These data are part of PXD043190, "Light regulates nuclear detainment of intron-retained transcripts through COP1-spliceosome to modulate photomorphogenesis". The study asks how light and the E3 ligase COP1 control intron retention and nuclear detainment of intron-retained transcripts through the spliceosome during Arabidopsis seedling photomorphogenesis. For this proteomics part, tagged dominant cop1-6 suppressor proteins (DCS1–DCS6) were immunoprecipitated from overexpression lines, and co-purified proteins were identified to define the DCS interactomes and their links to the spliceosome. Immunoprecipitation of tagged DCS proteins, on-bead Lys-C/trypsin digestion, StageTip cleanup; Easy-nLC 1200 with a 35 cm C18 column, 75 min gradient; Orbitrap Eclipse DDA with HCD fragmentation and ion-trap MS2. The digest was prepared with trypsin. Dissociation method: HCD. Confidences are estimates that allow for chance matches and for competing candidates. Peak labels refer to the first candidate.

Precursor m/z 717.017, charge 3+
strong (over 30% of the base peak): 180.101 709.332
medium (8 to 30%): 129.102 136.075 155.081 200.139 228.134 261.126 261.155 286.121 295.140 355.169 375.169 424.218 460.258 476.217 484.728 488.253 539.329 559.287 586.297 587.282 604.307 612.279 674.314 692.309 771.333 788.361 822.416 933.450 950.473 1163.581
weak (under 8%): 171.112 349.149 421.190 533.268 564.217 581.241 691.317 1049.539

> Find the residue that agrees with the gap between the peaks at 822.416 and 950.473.
A residue mass of 128.059, that of glutamine (Q), matches the observed gap of 128.057.

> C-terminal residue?
The residue is lysine (K).

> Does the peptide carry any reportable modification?
Yes, it has oxidation on M2.

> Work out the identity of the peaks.
- y2 +NK, 261.16
- y3 +Y, 424.22
- y5 +GM, 612.28
- y6 +P, 709.33
- y6^2+, 355.17
- y7 +L, 822.42
- y8 +Q, 950.47
- y9 +V, 1049.54
- y10 +N, 1163.58
- b2 +LM[Oxidation], 261.13
- b3 +N, 375.17
- b4 +I, 488.25
- b5 +A, 559.29
- b6 +D, 674.31
- b7 +N, 788.36
- y1-H2O, 129.10
- y6-NH3, 692.31
- y8-NH3, 933.45
- b7-NH3, 771.33
- a4, 460.26
- internal PG, 155.08
- internal NI-CO, 200.14
- internal NI, 228.13
- internal PGM, 286.12
- Y immonium, 136.08

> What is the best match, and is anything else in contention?
1. LM[Oxidation]NIADNPTNVQLPGMYNK (99%)